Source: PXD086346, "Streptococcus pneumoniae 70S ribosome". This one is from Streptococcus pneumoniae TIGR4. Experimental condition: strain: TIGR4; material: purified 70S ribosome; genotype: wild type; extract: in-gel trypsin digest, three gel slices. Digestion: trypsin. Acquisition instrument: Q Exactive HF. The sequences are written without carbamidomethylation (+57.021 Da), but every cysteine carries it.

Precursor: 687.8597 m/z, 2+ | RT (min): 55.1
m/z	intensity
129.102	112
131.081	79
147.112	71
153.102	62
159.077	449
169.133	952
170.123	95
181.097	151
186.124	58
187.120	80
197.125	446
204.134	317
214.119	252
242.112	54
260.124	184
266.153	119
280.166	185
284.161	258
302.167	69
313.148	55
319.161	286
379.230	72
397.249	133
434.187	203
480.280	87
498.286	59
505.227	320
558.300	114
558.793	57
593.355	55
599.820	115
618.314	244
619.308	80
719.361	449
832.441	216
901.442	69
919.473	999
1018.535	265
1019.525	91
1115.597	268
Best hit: TGTPVSLTLADDGK (99%)
Elemental formula: C58H99N15O23 | Error: +0.7 ppm | Matched intensity: 61% | Backbone bonds with an ion: 12 of 13 | Protein match: Putative zinc metalloprotease SP_0263 (SP_0263, Q97SR2) | Measured neutral mass: 1373.705 Da | Order not fixed by the main ion series: T1-G2
Assignments:
129.102	112	y1-H2O
131.081	79	a2
147.112	71	y1
153.102	62	unknown
159.077	449	b2
169.133	952	unknown
170.123	95	unknown
181.097	151	unknown
186.124	58	y2-H2O
187.120	80	unknown
197.125	446	unknown
204.134	317	y2
214.119	252	unknown
242.112	54	b3-H2O
260.124	184	b3
266.153	119	unknown
280.166	185	unknown
284.161	258	int. PVS
302.167	69	unknown
313.148	55	unknown
319.161	286	y3
379.230	72	unknown
397.249	133	unknown
434.187	203	y4
480.280	87	unknown
498.286	59	unknown
505.227	320	y5
558.300	114	y11++
558.793	57	unknown
593.355	55	unknown
599.820	115	y12-H2O++
618.314	244	y6
619.308	80	unknown
719.361	449	y7
832.441	216	y8
901.442	69	unknown
919.473	999	y9
1018.535	265	y10
1019.525	91	unknown
1115.597	268	y11